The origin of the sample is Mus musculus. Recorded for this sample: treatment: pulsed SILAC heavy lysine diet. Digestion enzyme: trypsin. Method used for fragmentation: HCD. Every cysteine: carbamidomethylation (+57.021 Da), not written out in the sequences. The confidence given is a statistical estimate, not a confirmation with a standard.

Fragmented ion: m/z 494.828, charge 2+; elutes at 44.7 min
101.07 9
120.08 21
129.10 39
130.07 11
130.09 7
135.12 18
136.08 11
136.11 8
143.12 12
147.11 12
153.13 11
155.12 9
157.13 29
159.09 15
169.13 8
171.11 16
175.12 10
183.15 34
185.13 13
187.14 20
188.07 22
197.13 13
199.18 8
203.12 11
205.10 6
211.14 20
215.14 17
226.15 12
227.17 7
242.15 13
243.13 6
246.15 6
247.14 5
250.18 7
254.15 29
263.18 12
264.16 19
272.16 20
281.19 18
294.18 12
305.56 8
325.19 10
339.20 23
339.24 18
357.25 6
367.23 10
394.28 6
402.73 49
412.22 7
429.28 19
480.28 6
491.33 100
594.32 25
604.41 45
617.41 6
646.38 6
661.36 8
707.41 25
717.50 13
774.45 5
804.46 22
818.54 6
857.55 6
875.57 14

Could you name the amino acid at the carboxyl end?
Lysine, K.

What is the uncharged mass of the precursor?
987.641 Da, where the mass equals 2 times (m/z − 1.00728).

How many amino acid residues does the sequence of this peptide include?
Residue count: 9.

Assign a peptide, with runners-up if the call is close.
LGTLLPLQK[+6.0201]
Match confidence: 0.99
Other contenders: nothing close

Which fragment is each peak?
101.07: imm Q
135.12: y1-H2O
136.11: y1-NH3
143.12: a2
153.13: y1
171.11: b2
254.15: b3-H2O
263.18: y2-H2O
264.16: y2-NH3
272.16: b3
281.19: y2
339.20: internal-PLQ
367.23: b4-H2O
394.28: y3
429.28: y8-H2O²⁺
491.33: y4
604.41: y5
717.50: y6
818.54: y7
857.55: y8-H2O
875.57: y8

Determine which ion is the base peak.
That's y4 at m/z 491.33, in other words the last 4 residues (PLQK), charge 1+.